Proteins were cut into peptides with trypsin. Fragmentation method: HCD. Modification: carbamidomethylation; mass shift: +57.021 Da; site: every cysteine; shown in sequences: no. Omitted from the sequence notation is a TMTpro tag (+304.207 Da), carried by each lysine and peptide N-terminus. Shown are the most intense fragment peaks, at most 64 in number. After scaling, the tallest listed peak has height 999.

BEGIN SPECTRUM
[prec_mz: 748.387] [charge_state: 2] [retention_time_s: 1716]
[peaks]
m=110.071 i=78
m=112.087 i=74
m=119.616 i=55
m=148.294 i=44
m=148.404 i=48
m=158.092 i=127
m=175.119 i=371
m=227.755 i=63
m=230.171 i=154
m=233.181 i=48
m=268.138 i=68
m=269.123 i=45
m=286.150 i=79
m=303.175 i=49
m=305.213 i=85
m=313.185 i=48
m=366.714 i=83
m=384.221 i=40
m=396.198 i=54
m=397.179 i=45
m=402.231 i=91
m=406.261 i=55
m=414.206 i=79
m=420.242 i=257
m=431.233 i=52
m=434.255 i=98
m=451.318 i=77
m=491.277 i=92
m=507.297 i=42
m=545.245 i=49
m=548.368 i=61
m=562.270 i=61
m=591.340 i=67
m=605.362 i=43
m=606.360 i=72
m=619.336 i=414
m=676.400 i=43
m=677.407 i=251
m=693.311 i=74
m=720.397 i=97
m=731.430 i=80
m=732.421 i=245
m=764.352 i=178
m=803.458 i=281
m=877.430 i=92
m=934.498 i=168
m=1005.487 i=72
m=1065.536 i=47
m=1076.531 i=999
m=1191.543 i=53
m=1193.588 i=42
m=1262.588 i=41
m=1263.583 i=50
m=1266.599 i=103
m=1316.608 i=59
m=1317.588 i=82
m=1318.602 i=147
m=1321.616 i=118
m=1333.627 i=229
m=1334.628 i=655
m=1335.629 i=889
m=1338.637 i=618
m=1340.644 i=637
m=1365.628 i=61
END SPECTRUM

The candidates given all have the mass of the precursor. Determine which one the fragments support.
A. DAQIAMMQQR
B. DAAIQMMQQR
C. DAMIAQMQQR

Answer: A (DAQIAMMQQR).

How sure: 99%
Peaks accounted for: 175.119 is y1, 303.175 is y2, 431.233 is y3, 562.270 is y4, 693.311 is y5, 764.352 is y6, 877.430 is y7, 1005.487 is y8, 1076.531 is y9, 420.242 is b1, 491.277 is b2, 619.336 is b3, 732.421 is b4, 803.458 is b5, 934.498 is b6, 1065.536 is b7, 1193.588 is b8, 158.092 is y1-NH3, 286.150 is y2-NH3, 414.206 is y3-NH3, 545.245 is y4-NH3, 591.340 is a3, 313.185 is int. AQI, 384.221 is int. AQIA, 112.087 is imm. R-NH3, 305.213 is cleaved tag